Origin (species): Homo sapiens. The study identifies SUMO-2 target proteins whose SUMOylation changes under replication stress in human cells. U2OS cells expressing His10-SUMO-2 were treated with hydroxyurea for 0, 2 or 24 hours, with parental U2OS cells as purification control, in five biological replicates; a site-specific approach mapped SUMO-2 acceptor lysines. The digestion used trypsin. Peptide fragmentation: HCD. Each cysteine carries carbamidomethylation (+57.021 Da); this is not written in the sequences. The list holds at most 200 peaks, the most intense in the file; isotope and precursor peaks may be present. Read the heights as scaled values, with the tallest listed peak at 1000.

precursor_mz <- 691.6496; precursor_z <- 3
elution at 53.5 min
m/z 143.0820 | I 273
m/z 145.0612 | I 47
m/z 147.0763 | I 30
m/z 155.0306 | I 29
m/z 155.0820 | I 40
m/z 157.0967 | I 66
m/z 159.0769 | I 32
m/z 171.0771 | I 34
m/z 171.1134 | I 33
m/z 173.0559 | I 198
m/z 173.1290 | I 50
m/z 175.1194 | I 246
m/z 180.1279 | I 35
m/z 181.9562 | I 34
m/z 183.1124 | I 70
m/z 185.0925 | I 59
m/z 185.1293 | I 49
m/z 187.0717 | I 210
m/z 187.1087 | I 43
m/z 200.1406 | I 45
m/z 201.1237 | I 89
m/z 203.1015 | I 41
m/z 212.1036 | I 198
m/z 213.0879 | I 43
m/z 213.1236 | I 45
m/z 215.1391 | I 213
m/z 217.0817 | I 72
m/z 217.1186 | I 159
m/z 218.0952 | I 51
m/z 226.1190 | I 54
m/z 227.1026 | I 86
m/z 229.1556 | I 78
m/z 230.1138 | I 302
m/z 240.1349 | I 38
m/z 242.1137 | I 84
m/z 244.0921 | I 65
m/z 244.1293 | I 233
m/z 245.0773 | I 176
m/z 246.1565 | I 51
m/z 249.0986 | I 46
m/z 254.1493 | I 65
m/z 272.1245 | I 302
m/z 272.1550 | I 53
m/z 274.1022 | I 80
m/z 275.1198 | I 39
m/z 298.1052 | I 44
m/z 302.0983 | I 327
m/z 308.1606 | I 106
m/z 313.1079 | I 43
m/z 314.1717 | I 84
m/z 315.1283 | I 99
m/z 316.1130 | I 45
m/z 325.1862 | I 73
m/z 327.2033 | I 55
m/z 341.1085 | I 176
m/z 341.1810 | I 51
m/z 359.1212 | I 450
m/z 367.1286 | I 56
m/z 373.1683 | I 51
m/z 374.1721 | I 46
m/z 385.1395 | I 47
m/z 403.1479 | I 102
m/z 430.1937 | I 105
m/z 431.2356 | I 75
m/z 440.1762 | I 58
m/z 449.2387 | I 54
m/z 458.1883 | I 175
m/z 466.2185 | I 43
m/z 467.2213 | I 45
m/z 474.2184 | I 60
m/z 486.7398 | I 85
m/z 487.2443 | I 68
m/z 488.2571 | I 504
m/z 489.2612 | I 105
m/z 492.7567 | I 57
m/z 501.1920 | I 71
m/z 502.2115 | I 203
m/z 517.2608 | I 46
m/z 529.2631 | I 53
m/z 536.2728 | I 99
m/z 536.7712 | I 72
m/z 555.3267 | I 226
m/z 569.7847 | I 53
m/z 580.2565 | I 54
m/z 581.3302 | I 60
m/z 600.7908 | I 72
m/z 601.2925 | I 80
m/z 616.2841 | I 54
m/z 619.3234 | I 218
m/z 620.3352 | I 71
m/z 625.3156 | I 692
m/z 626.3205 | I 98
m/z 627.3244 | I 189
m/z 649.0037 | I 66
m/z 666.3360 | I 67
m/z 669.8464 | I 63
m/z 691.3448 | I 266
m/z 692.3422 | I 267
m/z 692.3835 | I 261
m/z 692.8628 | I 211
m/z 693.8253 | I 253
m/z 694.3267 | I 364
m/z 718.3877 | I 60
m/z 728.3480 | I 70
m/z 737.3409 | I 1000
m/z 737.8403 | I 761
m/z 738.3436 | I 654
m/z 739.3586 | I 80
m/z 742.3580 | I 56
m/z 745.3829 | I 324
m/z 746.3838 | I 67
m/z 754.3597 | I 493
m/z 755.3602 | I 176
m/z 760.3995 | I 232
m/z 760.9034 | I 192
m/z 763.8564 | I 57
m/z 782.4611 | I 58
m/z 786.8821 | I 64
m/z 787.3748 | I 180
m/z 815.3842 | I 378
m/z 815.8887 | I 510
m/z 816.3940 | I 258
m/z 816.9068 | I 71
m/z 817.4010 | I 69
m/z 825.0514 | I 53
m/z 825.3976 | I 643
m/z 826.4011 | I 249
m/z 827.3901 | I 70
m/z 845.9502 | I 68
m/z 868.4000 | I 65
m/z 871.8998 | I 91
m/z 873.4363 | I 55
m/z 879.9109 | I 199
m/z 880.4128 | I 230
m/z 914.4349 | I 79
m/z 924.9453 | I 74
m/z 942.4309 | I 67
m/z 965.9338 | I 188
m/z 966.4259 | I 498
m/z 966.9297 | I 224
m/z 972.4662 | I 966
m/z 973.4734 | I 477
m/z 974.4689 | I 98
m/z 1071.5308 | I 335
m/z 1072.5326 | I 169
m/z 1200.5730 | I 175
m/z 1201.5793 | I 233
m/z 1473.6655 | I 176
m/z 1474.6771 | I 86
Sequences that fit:
- [Carbamyl]-VGDEGVSGEEVFAEHGGQAR - 99%
Monoisotopic mass: 2071.9195 Da
Error: +3.6 ppm
Bonds covered: 16 of 19
Source protein: Sarcoplasmic reticulum histidine-rich calcium-binding protein (HRC, P23327)
Residues: 113-132
Protein's organism: Homo sapiens
Neutral mass: 2071.927 Da
Order taken from the database: G2-D3, G8-E9, G17-Q18
Annotation:
| m/z | ion |
|---|---|
| 175.1194 | y1 +R |
| 246.1565 | y2 +A |
| 431.2356 | y4 +GQ |
| 488.2571 | y5 +G |
| 625.3156 | y6 +H |
| 754.3597 | y7 +E |
| 825.3976 | y8 +A |
| 972.4662 | y9 +F |
| 486.7398 | y9++ |
| 1071.5308 | y10 +V |
| 536.2728 | y10++ |
| 1200.5730 | y11 +E |
| 600.7908 | y11++ |
| 693.8253 | y13++ +GE |
| 1473.6655 | y14 +S |
| 737.3409 | y14++ |
| 786.8821 | y15++ +V |
| 815.3842 | y16++ +G |
| 879.9109 | y17++ +E |
| 965.9338 | y19++ +GD |
| 143.0820 | b1 +[Carbamyl]-V |
| 315.1283 | b3 +GD |
| 501.1920 | b5 +EG |
| 728.3480 | y14-H2O++ |
| 145.0612 | SG internal |
| 157.0967 | GV internal |
| 159.0769 | EG-CO internal |
| 173.0559 | GD internal |
| 187.0717 | EG internal |
| 187.1087 | VS internal |
| 217.0817 | DE-CO internal |
| 226.1190 | GVS-H2O internal |
| 244.1293 | GVS internal |
| 245.0773 | DE internal |
| 274.1022 | SGE internal |
| 298.1052 | GEE-H2O internal |
| 302.0983 | GDE internal |
| 316.1130 | GEE internal |
| 359.1212 | GDEG internal |
| 403.1479 | SGEE internal |
| 487.2443 | y9++ M+1 |
| 489.2612 | y5 M+1 |
| 536.7712 | y10++ M+1 |
| 601.2925 | y11++ M+1 |
| 626.3205 | y6 M+1 |
| 694.3267 | y13++ M+1 |
| 737.8403 | y14++ M+1 |
| 738.3436 | y14++ M+2 |
| 755.3602 | y7 M+1 |
| 815.8887 | y16++ M+1 |
| 816.3940 | y16++ M+2 |
| 826.4011 | y8 M+1 |
| 880.4128 | y17++ M+1 |
| 973.4734 | y9 M+1 |
| 974.4689 | y9 M+2 |
| 1072.5326 | y10 M+1 |
| 1201.5793 | y11 M+1 |
| 1474.6771 | y14 M+1 |